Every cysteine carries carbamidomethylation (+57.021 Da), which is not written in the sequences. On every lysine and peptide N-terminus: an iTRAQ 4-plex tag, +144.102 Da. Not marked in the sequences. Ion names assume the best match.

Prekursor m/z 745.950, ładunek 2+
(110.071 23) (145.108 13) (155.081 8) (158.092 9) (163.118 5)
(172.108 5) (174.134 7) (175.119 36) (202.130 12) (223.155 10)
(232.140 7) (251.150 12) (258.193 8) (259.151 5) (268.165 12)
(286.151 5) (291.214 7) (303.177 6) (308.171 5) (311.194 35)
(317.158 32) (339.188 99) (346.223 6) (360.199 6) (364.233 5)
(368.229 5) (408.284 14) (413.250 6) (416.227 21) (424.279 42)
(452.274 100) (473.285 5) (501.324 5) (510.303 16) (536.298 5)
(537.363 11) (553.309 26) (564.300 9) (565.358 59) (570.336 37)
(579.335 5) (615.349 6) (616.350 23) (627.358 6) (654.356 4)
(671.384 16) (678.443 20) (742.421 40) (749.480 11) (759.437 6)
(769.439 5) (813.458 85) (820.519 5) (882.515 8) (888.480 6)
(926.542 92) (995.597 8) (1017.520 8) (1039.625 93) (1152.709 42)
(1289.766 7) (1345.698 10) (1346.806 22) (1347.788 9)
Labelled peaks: 175.119 y1, 232.140 y2, 303.177 y3, 473.285 y5, 570.336 y6, 671.384 y7, 742.421 y8, 813.458 y9, 926.542 y10, 1039.625 y11, 1152.709 y12, 1289.766 y13, 202.130 b1, 339.188 b2, 452.274 b3, 565.358 b4, 678.443 b5, 749.480 b6, 820.519 b7, 158.092 y1-NH3, 286.151 y3-NH3, 553.309 y6-NH3, 654.356 y7-NH3, 174.134 a1, 311.194 a2, 424.279 a3, 537.363 a4, 155.081 internal PG, 223.155 internal HL-CO, 251.150 internal HL, 268.165 internal PGL, 364.233 internal HLL, 110.071 H immonium, 145.108 intact tag
ID: GHLLLAATPGLAGR
Est. probability: 99%
Modified residues: only the fixed ones; Calculated mass: 1489.8851 Da; Bonds covered: 12 of 13; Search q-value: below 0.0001; Protein match: Tapasin (Tapbp, Q9R233); Taxon: Mus musculus; Neutral mass: 1489.885 Da

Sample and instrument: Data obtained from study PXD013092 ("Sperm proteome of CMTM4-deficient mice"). Origin (species): Mus musculus. Sample conditions: material: sperm; itraq mix: Cmtm4 knockout and wild type. Digestion was done with trypsin. Acquisition instrument: Q Exactive.